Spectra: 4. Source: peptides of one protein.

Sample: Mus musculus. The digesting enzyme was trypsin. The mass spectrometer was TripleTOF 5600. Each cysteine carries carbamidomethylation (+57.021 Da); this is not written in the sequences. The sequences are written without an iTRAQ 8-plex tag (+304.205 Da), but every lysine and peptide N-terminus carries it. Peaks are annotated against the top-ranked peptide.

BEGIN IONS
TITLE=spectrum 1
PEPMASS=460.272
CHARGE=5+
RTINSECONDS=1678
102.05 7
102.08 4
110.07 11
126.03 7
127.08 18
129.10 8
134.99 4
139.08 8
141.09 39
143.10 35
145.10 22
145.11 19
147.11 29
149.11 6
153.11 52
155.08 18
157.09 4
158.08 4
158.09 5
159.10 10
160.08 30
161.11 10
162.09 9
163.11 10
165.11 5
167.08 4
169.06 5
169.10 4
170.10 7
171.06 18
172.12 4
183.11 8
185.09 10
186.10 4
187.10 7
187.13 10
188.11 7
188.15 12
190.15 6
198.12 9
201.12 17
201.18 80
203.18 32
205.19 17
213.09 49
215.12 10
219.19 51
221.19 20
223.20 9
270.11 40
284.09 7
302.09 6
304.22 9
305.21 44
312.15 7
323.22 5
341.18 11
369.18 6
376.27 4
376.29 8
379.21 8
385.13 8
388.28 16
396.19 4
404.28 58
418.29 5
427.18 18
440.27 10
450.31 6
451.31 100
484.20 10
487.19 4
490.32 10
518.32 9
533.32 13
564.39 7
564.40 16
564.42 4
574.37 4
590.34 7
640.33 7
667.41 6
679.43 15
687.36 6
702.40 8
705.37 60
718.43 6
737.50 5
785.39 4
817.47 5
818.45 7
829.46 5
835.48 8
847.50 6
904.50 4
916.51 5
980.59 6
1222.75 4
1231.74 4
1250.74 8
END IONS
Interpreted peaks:
y1 +K: 451.31
y2 +I: 564.40
y3 +D: 679.43
b1 +V: 404.28
b2 +E: 533.32
b3 +G: 590.34
b4 +D: 705.37
b5 +L: 818.45
b6 +K: 1250.74
b4-H2O: 687.36
a1: 376.29
a6: 1222.75
internal GPD: 270.11
internal EGD-H2O: 284.09
internal EGD: 302.09
internal PDV: 312.15
internal PDVD: 427.18
internal KGPD: 702.40
internal GDLK: 718.43
Imm-E: 102.05
tag ion: 305.21
Peptide: VEGDLKGPDVDIK [99%]

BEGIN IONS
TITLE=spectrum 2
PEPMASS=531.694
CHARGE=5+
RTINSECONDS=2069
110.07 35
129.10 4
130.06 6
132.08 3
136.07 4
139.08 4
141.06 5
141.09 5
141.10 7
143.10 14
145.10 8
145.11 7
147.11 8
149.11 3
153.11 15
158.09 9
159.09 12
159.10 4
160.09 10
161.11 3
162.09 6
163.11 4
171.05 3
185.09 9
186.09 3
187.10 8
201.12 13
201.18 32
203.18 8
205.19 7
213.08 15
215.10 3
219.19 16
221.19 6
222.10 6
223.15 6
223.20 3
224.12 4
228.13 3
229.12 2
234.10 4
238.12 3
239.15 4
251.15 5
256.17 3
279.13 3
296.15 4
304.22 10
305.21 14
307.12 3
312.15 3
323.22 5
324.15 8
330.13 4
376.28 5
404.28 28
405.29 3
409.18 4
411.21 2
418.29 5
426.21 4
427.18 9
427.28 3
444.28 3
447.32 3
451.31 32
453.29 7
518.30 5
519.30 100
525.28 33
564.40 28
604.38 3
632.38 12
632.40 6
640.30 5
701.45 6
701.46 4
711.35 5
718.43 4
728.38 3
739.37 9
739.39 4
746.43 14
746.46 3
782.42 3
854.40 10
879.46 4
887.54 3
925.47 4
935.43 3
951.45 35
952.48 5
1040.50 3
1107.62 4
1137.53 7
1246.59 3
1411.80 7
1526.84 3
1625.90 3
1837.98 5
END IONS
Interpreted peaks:
y1 +K: 451.31
y2 +L: 564.40
y3 +H: 701.46
y4 +W: 887.54
y4^2: 444.28
y9: 1411.80
y10 +D: 1526.84
y11 +V: 1625.90
y13 +PD: 1837.98
b1 +V: 404.28
b2 +D: 519.30
b3 +I: 632.38
b4 +N: 746.43
a1: 376.28
a3: 604.38
internal PDV: 312.15
internal RGPD: 426.21
internal PDVD: 427.18
Imm-H: 110.07
Imm-W: 159.09
Peptide: VDINAPDVDVRGPDWHLK [99%]

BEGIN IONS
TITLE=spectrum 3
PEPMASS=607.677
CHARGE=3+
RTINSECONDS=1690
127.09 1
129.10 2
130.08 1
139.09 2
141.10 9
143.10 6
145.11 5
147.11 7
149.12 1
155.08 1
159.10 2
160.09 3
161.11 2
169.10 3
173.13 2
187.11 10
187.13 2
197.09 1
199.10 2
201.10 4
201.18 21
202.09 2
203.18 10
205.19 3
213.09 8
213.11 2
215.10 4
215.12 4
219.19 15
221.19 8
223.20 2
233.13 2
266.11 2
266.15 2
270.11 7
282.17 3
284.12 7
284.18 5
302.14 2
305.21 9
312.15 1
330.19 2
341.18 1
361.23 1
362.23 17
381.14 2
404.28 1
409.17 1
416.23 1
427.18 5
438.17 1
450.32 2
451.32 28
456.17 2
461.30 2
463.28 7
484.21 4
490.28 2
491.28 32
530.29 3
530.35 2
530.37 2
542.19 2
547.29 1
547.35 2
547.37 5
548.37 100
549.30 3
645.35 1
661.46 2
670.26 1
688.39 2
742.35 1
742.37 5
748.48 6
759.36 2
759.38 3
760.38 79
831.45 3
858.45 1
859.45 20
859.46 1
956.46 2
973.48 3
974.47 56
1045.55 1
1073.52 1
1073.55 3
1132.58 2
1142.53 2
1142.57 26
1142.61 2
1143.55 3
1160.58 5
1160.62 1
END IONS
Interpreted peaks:
y1 +K: 451.32
y2 +P: 548.37
y3 +L: 661.46
y4 +S: 748.48
b1 +G: 362.23
b2 +E: 491.28
b4 +GP: 645.35
b5 +D: 760.38
b6 +V: 859.45
b7 +D: 974.47
b8 +V: 1073.55
b9 +S: 1160.58
b3-H2O: 530.29
b5-H2O: 742.37
b7-H2O: 956.46
b9-H2O: 1142.57
a2: 463.28
a6: 831.45
a8: 1045.55
a9: 1132.58
internal GP-CO: 127.09
internal GP: 155.08
internal VS-H2O: 169.10
internal VS: 187.11
internal PD: 213.09
internal EGP-H2O: 266.11
internal GPD: 270.11
internal EGP: 284.12
internal DVS: 302.14
internal PDV: 312.15
internal PDVD: 427.18
tag ion: 305.21
Peptide: GEGPDVDVSLPK [99%]

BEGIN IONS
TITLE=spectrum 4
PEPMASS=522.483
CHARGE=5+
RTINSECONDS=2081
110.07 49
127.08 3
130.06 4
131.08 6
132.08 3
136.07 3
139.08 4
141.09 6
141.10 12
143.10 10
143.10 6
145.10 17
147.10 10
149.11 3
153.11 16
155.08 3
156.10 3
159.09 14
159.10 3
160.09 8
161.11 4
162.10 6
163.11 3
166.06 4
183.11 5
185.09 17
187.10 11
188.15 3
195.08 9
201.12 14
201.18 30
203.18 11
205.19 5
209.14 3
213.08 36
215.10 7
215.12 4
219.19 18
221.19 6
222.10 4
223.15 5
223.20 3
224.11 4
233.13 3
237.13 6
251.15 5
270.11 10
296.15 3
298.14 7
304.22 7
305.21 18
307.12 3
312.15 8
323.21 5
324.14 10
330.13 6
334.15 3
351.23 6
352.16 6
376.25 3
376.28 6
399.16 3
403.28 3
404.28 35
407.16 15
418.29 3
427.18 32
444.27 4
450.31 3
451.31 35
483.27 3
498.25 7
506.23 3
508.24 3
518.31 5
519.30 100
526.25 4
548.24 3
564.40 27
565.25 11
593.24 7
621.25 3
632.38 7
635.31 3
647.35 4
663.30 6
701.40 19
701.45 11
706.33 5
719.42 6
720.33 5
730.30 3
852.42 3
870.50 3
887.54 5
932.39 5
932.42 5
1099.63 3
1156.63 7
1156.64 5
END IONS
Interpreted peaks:
y1 +K: 451.31
y2 +L: 564.40
y3 +H: 701.45
y3^2: 351.23
y4 +W: 887.54
y4^2: 444.27
y6 +PD: 1099.63
y7 +G: 1156.64
y8^2 +H: 647.35
b1 +V: 404.28
b2 +D: 519.30
b3 +I: 632.38
b4 +S: 719.42
y4-NH3: 870.50
b4-H2O: 701.40
b14-H2O^2: 852.42
a1: 376.28
internal GPD: 270.11
internal PDV: 312.15
internal DVD: 330.13
internal DVH: 352.16
internal PDW: 399.16
internal HGPD: 407.16
internal PDVD: 427.18
internal PDVDVH: 663.30
Imm-H: 110.07
Imm-W: 159.09
tag ion: 305.21
Peptide: VDISAPDVDVHGPDWHLK [99%]

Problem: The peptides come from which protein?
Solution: AHNAK nucleoprotein (Ahnak, E9Q616).